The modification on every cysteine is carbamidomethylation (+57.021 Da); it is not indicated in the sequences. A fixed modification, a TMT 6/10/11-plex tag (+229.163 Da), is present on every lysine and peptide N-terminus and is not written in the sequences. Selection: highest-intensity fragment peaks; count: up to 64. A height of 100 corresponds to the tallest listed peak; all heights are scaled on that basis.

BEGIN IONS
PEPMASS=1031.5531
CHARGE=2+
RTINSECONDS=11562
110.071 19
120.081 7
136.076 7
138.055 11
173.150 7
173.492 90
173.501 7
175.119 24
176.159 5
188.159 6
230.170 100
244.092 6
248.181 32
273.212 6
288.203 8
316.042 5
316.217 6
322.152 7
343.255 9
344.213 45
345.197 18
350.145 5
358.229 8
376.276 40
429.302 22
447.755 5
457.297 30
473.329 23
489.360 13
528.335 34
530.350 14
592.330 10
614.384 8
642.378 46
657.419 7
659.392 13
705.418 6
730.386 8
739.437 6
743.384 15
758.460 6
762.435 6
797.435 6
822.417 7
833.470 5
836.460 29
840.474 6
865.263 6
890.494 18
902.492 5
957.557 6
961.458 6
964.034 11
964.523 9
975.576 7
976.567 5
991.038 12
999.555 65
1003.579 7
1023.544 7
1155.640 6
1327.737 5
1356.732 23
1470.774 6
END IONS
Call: NIANPTAMLLSASNM[Oxidation]LR
Estimated confidence: fairly confident
Lower-ranked matches: NIANPTAM[Oxidation]LLSASNMLR (doubtful)
The fragments leave the site open.
Modifications: oxidation on M15 | Theoretical neutral mass: 2061.0914 Da | Error: +0.1 ppm | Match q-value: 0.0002 | Precursor neutral mass: 2061.092 Da | Residues the ladder does not order: A7-L9, L10-M15
Fragment matches, assuming the first: 175.119 (y(1)) | 230.170 (intact tag) | 288.203 (y(2)) | 316.217 (a(1)) | 344.213 (b(1)) | 429.302 (a(2)) | 457.297 (b(2)) | 528.335 (b(3)) | 614.384 (a(4)) | 642.378 (b(4)) | 730.386 (y(7)-CH4SO) | 739.437 (b(5)) | 840.474 (b(6)) | 999.555 (parent-CH4SO^2+) | 1155.640 (b(9)) | 1356.732 (y(13)-CH4SO) | 1470.774 (y(14)-CH4SO)

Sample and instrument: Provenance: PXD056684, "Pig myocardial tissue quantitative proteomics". The sample was sourced from Sus scrofa domesticus. Conditions of this sample: strain: Large White; material: myocardial tissue. For digestion, trypsin was used. MS2 spectra: HCD, acquired on Orbitrap Fusion.